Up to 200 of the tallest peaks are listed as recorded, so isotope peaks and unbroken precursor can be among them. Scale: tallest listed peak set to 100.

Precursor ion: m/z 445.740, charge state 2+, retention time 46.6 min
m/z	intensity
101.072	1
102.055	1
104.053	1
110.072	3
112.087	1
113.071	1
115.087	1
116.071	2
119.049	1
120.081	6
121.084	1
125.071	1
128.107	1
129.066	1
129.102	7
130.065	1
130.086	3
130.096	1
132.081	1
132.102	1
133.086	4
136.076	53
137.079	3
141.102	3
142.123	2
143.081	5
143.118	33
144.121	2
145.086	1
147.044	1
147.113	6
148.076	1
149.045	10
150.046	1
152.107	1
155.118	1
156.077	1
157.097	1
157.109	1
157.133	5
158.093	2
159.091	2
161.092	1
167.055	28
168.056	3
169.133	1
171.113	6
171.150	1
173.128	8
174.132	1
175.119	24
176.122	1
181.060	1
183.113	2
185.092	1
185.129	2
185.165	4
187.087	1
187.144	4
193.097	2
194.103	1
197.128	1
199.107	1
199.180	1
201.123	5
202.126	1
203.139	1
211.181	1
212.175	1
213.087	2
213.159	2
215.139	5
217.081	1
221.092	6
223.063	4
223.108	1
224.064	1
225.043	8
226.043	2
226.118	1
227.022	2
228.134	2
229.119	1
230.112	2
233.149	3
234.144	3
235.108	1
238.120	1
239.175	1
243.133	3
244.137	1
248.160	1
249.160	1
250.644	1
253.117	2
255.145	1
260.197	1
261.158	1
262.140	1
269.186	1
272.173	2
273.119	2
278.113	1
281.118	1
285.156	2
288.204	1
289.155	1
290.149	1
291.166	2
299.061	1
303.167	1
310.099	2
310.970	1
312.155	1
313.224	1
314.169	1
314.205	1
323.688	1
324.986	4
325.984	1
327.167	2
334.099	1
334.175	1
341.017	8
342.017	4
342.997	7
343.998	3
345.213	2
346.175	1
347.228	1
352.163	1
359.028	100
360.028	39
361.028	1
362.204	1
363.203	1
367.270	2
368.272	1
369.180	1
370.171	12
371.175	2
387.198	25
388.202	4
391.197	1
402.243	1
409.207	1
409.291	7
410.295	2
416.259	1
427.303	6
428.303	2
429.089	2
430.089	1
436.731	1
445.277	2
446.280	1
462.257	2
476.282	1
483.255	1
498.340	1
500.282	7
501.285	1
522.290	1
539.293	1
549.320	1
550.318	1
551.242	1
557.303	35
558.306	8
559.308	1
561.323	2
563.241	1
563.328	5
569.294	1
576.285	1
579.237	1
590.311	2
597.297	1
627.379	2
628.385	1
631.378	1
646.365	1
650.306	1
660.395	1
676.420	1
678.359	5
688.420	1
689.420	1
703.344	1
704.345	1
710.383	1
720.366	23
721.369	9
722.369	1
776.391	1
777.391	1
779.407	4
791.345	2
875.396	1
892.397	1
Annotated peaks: 112.087 = Imm-R-NH3 | 136.076 = Imm-Y | 137.079 = Imm-Y+i | 143.118 = a2 | 144.121 = a2+i | 157.109 = y1-H2O | 158.093 = y1-NH3 | 171.113 = b2 | 175.119 = y1 | 176.122 = y1+i | 250.644 = y4(2+) | 273.119 = y2-NH3 | 290.149 = y2 | 334.175 = b3 | 363.203 = a4 | 370.171 = y3-NH3 | 371.175 = y3-NH3+i | 387.198 = y3 | 388.202 = y3+i | 391.197 = b4 | 436.731 = precursor-H2O(2+) | 483.255 = y4-NH3 | 500.282 = y4 | 501.285 = y4+i | 539.293 = y5-H2O | 557.303 = y5 | 558.306 = y5+i | 559.308 = y5+2i | 703.344 = y6-NH3 | 704.345 = y6-NH3+i | 720.366 = y6 | 721.369 = y6+i | 722.369 = y6+2i
Suggested sequence: GLYGLPDR, 0.99
Modified residues: none
Calculated mass: 889.4658 Da
Explained intensity: 37%
Backbone bonds with an ion: 6 of 7
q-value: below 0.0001
Observed mass: 889.465 Da
Order not shown by the fragments: G1-L2

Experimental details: Source organism: Drosophila melanogaster. The digestion used trypsin. How were the spectra acquired? On Q Exactive, using HCD.